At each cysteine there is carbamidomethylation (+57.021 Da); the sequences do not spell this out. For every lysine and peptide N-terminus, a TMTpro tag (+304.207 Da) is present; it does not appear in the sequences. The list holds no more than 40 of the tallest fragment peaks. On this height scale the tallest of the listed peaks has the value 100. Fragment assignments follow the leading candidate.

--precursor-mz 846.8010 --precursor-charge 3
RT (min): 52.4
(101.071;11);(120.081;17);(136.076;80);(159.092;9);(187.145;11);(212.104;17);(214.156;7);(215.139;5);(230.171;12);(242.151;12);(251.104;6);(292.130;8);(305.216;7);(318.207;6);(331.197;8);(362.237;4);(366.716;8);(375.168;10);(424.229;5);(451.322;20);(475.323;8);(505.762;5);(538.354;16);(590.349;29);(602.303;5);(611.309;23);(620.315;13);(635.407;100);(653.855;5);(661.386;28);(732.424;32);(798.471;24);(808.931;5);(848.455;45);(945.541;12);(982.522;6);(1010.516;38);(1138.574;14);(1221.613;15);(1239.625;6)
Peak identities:
y1 +K: 451.322
y2 +S: 538.354
y3 +P: 635.407
y3++: 318.207
y4 +Y: 798.471
y5 +F: 945.541
b1 +G: 362.237
b2 +I: 475.323
b3 +D: 590.349
b4 +A: 661.386
b5 +A: 732.424
b7 +DY: 1010.516
b8 +Q: 1138.574
b9 +T: 1239.625
b9-H2O: 1221.613
a7: 982.522
internal TI-CO: 187.145
internal IQ-CO: 214.156
internal TI: 215.139
internal IQ: 242.151
internal YQ: 292.130
imm Q: 101.071
imm F: 120.081
imm Y: 136.076
whole tag: 305.216
Potential peptides:
1. GIDAADYQTIQIFYPSK: 99%
Modified residues: only the fixed ones | Explained intensity: 75% | Cleavages seen: 13 of 16 | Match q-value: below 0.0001 | Protein: Prolyl endopeptidase (Prep, Q9QUR6) | Taxon: Mus musculus | Order taken from the database: D6-Y7, I10-I12

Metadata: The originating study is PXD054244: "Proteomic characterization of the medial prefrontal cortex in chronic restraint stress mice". Sample species: Mus musculus. Enzymatic digestion was performed using trypsin. The mass spectrometer used for acquisition was Orbitrap Fusion Lumos.